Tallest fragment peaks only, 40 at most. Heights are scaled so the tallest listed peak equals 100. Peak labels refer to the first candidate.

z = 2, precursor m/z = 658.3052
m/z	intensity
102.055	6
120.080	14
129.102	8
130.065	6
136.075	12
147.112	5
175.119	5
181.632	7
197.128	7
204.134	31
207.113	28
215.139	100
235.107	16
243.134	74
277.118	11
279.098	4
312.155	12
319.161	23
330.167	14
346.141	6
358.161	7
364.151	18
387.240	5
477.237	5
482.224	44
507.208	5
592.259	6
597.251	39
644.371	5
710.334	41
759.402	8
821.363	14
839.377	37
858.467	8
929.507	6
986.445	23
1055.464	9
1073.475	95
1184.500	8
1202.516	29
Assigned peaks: 147.112 [y1 +K]; 204.134 [y2 +G]; 319.161 [y3 +D]; 482.224 [y4 +Y]; 597.251 [y5 +D]; 710.334 [y6 +L]; 839.377 [y7 +E]; 986.445 [y8 +F]; 1073.475 [y9 +S]; 1202.516 [y10 +E]; 243.134 [b2 +IE]; 330.167 [b3 +S]; 477.237 [b4 +F]; 129.102 [y1-18]; 821.363 [y7-18]; 1055.464 [y9-18]; 1184.500 [y10-18]; 312.155 [b3-18]; 215.139 [a2]; 207.113 [internal-SF-28]; 235.107 [internal-SF]; 277.118 [internal-FE]; 279.098 [internal-DY]; 346.141 [internal-ESF-18]; 358.161 [internal-ELD]; 364.151 [internal-ESF]; 507.208 [internal-LDYD]; 102.055 [immonium E]; 120.080 [immonium F]; 136.075 [immonium Y]
Plausible peptides:
1) IESFELDYDGK (very strong)
Mods: none
Elemental formula: C59H86N12O22
Calculated mass: 1314.5980 Da
Error: -1.6 ppm
Matched intensity: 92%
Neutral mass: 1314.596 Da

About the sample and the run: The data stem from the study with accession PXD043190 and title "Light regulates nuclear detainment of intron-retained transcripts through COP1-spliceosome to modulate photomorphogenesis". The specimen is from Arabidopsis thaliana. The study asks how light and the E3 ligase COP1 control intron retention and nuclear detainment of intron-retained transcripts through the spliceosome during Arabidopsis seedling photomorphogenesis. For this proteomics part, tagged dominant cop1-6 suppressor proteins (DCS1–DCS6) were immunoprecipitated from overexpression lines, and co-purified proteins were identified to define the DCS interactomes and their links to the spliceosome. Sample conditions: genotype: DCS3 overexpression (HA tag); treatment: immunoprecipitation bait DCS3 (HA tag). Enzyme: trypsin. Peptides were fragmented with HCD and the spectra were recorded on Orbitrap Fusion.